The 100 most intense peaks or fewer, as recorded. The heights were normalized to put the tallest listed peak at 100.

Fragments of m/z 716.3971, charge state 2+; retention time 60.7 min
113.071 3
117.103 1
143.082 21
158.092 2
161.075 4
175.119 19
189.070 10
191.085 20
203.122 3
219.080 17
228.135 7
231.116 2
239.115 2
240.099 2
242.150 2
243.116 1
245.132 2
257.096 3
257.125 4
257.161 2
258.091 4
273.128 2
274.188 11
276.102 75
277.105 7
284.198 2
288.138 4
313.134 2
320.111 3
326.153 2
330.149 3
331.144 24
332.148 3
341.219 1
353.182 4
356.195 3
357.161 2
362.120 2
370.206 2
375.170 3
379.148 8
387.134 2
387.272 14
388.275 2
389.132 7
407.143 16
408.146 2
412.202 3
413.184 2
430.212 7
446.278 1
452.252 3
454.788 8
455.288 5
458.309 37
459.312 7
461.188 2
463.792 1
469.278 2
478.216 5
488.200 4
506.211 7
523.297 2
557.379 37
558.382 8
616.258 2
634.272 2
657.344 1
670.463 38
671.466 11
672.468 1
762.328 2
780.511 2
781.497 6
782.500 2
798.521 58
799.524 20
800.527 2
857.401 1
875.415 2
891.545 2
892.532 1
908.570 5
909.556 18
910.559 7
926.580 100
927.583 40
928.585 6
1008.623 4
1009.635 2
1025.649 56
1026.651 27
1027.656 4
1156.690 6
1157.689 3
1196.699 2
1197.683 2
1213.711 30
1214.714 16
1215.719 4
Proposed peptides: {"SMGMVQQLVALVR": "secure"}
Modified residues: none
Calculated monoisotopic mass: 1430.7738 Da
Error: +4.1 ppm
Share of listed intensity explained: 86%
Backbone bonds with an ion: 11 of 12
Protein match: Hsp70-binding protein 1 (HSPBP1, Q9NZL4)
Location: 270-282
Organism: Homo sapiens
Measured neutral mass: 1430.780 Da
Order not shown by the fragments: S1-M2
Assignments:
175.119 → y1
274.188 → y2
387.272 → y3
458.309 → y4
557.379 → y5
670.463 → y6
798.521 → y7
926.580 → y8
463.792 → y8^2+
1025.649 → y9
1156.690 → y10
1213.711 → y11
219.080 → b2
276.102 → b3
407.143 → b4
506.211 → b5
634.272 → b6
762.328 → b7
875.415 → b8
158.092 → y1-NH3
257.161 → y2-NH3
781.497 → y7-NH3
909.556 → y8-NH3
1008.623 → y9-NH3
258.091 → b3-H2O
389.132 → b4-H2O
488.200 → b5-H2O
616.258 → b6-H2O
857.401 → b8-H2O
191.085 → a2
379.148 → a4
478.216 → a5
161.075 → MG-CO internal
189.070 → MG internal
203.122 → MV-CO internal
228.135 → VQ internal
231.116 → MV internal
242.150 → QL internal
257.125 → QQ internal
284.198 → LVA internal
288.138 → GMV internal
320.111 → MGM internal
341.219 → QLV internal
356.195 → VQQ internal
370.206 → QQL internal
469.278 → VQQL internal
277.105 → b3 13C
388.275 → y3 13C
408.146 → b4 13C
459.312 → y4 13C
558.382 → y5 13C
671.466 → y6 13C
672.468 → y6 13C2
782.500 → y7-NH3 13C
799.524 → y7 13C
800.527 → y7 13C2
910.559 → y8-NH3 13C
927.583 → y8 13C
928.585 → y8 13C2
1009.635 → y9-NH3 13C
1026.651 → y9 13C
1027.656 → y9 13C2
1157.689 → y10 13C
1214.714 → y11 13C
1215.719 → y11 13C2

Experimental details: The biological material was derived from Homo sapiens. Acquired with HCD fragmentation.